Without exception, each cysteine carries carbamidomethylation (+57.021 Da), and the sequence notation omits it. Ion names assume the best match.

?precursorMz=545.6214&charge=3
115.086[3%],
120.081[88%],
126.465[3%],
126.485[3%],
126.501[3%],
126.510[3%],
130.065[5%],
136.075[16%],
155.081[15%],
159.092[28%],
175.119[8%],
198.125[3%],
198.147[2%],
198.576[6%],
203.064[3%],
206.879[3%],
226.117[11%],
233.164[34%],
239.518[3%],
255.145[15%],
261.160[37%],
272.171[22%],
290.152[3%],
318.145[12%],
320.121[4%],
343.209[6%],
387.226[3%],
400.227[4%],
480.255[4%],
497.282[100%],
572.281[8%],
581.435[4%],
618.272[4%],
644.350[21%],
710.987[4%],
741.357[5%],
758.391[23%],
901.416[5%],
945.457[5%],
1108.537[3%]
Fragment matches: 120.081 imm. F; 136.075 imm. Y; 155.081 internal-PG; 159.092 imm. W; 175.119 y(1); 198.125 internal-PQ-CO; 226.117 internal-PQ; 233.164 a(2); 255.145 y(2)-NH3; 261.160 b(2); 272.171 y(2); 318.145 internal-PGY; 400.227 y(3); 480.255 y(4)-NH3; 497.282 y(4); 644.350 y(5); 741.357 y(6)-NH3; 758.391 y(6)
Call: FLLPGYWNFPQPR
Probability correct: 99%
Molecular formula: C82H111N19O17; Backbone bonds with an ion: 7 of 12; Protein match: Amine oxidase domain-containing protein (SMACR_05649, A0A8S8ZDI6); Location: 164-176; Residues the ladder does not order: F1-L2, L3-W7

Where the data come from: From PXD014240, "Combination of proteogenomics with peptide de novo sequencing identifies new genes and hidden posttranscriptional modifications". Material from Sordaria macrospora was analysed. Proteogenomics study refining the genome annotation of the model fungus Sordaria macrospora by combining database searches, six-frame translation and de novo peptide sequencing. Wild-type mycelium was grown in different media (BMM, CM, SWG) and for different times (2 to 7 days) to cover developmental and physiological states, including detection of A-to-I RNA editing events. Sample conditions: strain: R19027 (wild type); genotype: wild type; genome: PRJNA391581; material: mycelium; time: 7 days; medium: BMM liquid medium; method: trypsin digestion, pH 8. The digestion used trypsin.